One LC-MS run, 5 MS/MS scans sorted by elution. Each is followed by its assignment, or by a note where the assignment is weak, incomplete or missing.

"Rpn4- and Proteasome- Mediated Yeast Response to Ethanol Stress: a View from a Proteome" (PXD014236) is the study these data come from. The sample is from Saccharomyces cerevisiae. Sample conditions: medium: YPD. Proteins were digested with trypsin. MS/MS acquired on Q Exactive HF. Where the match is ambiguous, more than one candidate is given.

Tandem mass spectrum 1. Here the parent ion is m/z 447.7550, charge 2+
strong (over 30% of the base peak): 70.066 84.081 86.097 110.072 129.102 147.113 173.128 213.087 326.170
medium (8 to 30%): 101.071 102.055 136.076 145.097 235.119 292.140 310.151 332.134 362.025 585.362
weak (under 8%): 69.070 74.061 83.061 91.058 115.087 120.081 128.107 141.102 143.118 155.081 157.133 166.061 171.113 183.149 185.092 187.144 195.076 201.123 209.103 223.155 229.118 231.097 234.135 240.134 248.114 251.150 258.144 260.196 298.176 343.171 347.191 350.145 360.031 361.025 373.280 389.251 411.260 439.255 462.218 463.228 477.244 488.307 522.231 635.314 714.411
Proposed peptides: {"TAHPDLLK": "very strong, 98%"}
Mods: none
Precursor mass error: -1.8 ppm
Fragment ions: 147.113 [y1], 260.196 [y2], 373.280 [y3], 488.307 [y4], 585.362 [y5], 310.151 [b3], 522.231 [b5], 635.314 [b6], 129.102 [y1-18], 155.081 [b2-18], 292.140 [b3-18], 74.061 [a1], 145.097 [a2], 185.092 [internal-PD-28], 201.123 [internal-DL-28], 209.103 [internal-AH], 213.087 [internal-PD], 229.118 [internal-DL], 235.119 [internal-HP], 326.170 [internal-PDL], 350.145 [internal-HPD], 439.255 [internal-PDLL], 463.228 [internal-HPDL], 70.066 [imm. P], 84.081 [imm. K-17], 86.097 [imm. L/I], 110.072 [imm. H]

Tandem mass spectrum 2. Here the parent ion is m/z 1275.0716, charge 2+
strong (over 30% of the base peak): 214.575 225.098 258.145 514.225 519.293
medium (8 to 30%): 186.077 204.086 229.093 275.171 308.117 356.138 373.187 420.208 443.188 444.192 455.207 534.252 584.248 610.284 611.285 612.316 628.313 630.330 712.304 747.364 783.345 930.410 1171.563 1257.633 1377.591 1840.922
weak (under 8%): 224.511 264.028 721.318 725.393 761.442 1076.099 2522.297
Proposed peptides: {"HSMVEQAFQIGNNESENVNSGEK isolated at M+1": "very strong, 99%"}
Mods: none
Fragment ions: 420.208 [y4], 534.252 [y5], 747.364 [y7], 1377.591 [y13], 225.098 [b2], 356.138 [b3], 455.207 [b4], 584.248 [b5], 712.304 [b6], 783.345 [b7], 930.410 [b8], 1171.563 [b10], 258.145 [y2-18]

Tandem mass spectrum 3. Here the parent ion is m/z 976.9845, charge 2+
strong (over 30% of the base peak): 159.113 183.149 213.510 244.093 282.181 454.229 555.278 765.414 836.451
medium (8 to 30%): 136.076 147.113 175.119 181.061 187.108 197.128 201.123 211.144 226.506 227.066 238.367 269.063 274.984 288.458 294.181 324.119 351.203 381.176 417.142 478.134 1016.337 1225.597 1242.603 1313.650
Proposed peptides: {"SVQDPIANYEAPITSGYK": "strong, 90%"}
Mods: none
Precursor mass error: +0.9 ppm
Fragment ions: 147.113 [y1], 454.229 [y4], 555.278 [y5], 765.414 [y7], 836.451 [y8], 1242.603 [y11], 187.108 [b2], 159.113 [a2], 183.149 [internal-PI-28], 211.144 [internal-PI], 244.093 [internal-QD], 282.181 [internal-PIA], 136.076 [imm. Y]

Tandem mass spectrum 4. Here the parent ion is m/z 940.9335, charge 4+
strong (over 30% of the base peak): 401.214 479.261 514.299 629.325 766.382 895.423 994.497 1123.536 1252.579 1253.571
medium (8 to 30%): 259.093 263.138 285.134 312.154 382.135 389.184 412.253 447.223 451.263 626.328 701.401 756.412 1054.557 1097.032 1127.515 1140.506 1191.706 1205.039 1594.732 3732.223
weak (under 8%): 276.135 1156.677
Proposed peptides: {"DILHFTEGQNTLDEHAVDENEVEEVEHDIPER isolated at M+2": "moderate, 75%", "DILHFTEGQN[Deamidated]TLDEHAVDENEVEEVEHDIPER isolated at M+1": "very weak, 10%"}
Fragment ions, assuming the first: 401.214 [y3], 514.299 [y4], 629.325 [y5], 766.382 [y6], 895.423 [y7], 994.497 [y8], 1123.536 [y9], 1252.579 [y10], 1594.732 [y13], 479.261 [b4], 626.328 [b5], 451.263 [a4], 1253.571 [parent(3+)], 259.093 [internal-EE], 285.134 [internal-HF], 382.135 [internal-DEH]

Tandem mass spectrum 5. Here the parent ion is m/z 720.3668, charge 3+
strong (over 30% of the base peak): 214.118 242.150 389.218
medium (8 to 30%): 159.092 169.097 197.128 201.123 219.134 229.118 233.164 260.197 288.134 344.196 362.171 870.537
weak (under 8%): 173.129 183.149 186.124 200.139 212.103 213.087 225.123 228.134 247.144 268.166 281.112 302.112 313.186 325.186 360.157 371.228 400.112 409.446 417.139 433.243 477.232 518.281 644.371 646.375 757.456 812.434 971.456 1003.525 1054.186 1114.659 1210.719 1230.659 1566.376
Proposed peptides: {"VNVTWDDVGGLDEIKEELK": "strong, 90%"}
Mods: none
Precursor mass error: -0.4 ppm
Fragment ions: 260.197 [y2], 518.281 [y4], 646.375 [y5], 1003.525 [y8], 1230.659 [y11], 214.118 [b2], 313.186 [b3], 371.228 [y3-18], 186.124 [a2], 159.092 [imm. W]